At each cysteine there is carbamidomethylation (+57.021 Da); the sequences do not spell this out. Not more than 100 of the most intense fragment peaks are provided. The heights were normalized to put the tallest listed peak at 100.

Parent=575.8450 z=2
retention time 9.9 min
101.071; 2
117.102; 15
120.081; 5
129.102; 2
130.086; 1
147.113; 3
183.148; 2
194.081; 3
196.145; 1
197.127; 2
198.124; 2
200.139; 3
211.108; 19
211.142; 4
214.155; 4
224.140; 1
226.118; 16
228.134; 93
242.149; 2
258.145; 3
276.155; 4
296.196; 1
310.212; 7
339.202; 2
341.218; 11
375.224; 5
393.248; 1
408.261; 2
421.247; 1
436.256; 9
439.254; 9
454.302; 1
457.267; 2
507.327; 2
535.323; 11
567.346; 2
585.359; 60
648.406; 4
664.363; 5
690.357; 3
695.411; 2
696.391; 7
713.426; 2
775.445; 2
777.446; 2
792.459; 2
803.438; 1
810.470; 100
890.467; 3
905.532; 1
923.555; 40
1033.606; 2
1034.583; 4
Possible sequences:
  VQLPQPLVEK (99%)
Mods: none; Elemental formula: C53H91N13O15; Theoretical neutral mass: 1149.6758 Da; Precursor mass error: -0.3 ppm; Intensity explained: 89%; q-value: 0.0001; Residues whose order the peaks leave open: V1-Q2, P4-Q5, P6-L7
Peak assignments:
101.07: immonium Q
129.10: y1-H2O
130.09: y1-NH3
147.11: y1
183.15: LP-CO internal
198.12: PQ-CO internal
200.14: a2
211.11: b2-NH3
211.14: LP internal
214.16: QL-CO internal
226.12: PQ internal
228.13: b2
242.15: QL internal
258.15: y2-H2O
276.16: y2
310.21: PLV internal
339.20: QLP internal
341.22: b3
375.22: y3
421.25: b4-NH3
436.26: LPQP internal
439.25: PLVE internal
535.32: PQPLV internal
567.35: y5-H2O
585.36: y5
664.36: PQPLVE internal
695.41: y6-H2O
696.39: y6-NH3
792.46: y7-H2O
810.47: y7
923.56: y8
1033.61: y9-H2O
1034.58: y9-NH3

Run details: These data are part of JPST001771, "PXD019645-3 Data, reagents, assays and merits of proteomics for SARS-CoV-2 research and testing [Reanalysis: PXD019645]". Conditions of this sample: material: cells. Proteolytic enzyme: trypsin. Mass spectrometer used: Orbitrap Fusion Lumos.